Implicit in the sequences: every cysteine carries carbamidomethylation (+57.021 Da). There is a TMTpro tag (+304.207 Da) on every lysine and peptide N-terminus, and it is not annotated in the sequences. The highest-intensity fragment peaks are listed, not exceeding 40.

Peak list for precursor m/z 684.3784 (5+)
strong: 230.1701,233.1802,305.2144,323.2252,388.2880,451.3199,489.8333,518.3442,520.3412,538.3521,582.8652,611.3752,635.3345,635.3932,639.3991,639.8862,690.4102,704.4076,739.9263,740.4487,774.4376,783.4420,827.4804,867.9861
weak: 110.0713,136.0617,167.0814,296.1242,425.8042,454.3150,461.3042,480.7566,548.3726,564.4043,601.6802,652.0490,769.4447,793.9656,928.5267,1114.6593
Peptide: KLGAGEGGEASVS[+79.9663]PEKTSTTSK
Probability correct: 80%
Could also be: KLGAGEGGEAS[+79.9663]VSPEKTSTTSK (confidence 20%)
From protein: Treacle protein (TCOF1, Q13428) | Position in protein: 1366-1387 | Species: Homo sapiens | Measured neutral mass: 3416.856 Da
Labelled peaks, taking the likeliest candidate: 451.3199: y1 +K | 538.3521: y2 +S | 639.3991: y3 +T | 740.4487: y4 +T | 827.4804: y5 +S | 928.5267: y6 +T | 793.9656: y9(2+) +PEK | 425.8042: b2(2+) +KL | 454.3150: b3(2+) +G | 489.8333: b4(2+) +A | 518.3442: b5(2+) +G | 582.8652: b6(2+) +E | 611.3752: b7(2+) +G | 639.8862: b8(2+) +G | 704.4076: b9(2+) +E | 739.9263: b10(2+) +A | 783.4420: b11(2+) +S | 520.3412: y2-H2O | 774.4376: b11-H2O(2+) | 305.2144: tag ion

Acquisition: The specimen is from Homo sapiens. Conditions of this sample: material: cortical organoids. The proteins underwent trypsin digestion. Note that the data were acquired on Orbitrap Fusion Lumos with HCD fragmentation.